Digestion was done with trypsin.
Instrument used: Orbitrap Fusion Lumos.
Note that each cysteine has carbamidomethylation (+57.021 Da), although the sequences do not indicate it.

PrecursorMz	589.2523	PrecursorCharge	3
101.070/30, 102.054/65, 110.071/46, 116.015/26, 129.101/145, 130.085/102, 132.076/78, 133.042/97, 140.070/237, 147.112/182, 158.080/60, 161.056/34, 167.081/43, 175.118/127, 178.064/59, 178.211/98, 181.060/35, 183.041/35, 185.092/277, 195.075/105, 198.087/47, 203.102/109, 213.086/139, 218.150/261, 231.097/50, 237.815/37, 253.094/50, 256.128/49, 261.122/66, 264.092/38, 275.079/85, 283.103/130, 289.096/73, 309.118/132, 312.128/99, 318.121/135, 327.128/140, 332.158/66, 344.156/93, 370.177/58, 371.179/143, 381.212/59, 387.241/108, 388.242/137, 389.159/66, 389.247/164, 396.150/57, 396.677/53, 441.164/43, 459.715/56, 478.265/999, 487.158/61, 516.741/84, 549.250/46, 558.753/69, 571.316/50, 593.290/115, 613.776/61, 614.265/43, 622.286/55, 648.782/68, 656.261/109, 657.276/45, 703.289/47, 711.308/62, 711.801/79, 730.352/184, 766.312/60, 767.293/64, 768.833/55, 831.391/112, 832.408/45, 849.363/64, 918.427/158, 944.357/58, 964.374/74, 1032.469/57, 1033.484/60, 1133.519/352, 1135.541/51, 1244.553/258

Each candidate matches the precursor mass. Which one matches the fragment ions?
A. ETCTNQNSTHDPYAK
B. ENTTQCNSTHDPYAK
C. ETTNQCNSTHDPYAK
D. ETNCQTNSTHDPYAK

Chosen: D (ETNCQTNSTHDPYAK). Matched ions (b and y): 12 for A, 12 for B, 12 for C and 14 for D.

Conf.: 99%
Peak identities: 101.07 [imm(Q)], 102.05 [a1], 110.07 [imm(H)], 129.10 [y1-H2O], 130.09 [y1-NH3], 133.04 [imm(C(cam))], 147.11 [y1], 203.10 [a2], 213.09 [b2-H2O], 218.15 [y2], 231.10 [b2], 253.09 [internal-HD], 261.12 [internal-PY], 275.08 [internal-NC], 289.10 [internal-CQ], 327.13 [b3-H2O], 332.16 [internal-PYA], 344.16 [internal-QTN], 381.21 [y3], 459.72 [y8++], 478.27 [y4], 487.16 [b4-H2O], 516.74 [y9++], 558.75 [y10-NH3++], 593.29 [y5], 622.29 [y11-H2O++], 711.31 [y12++], 730.35 [y6], 831.39 [y7], 918.43 [y8], 1032.47 [y9], 1133.52 [y10], 1244.55 [y11-NH3]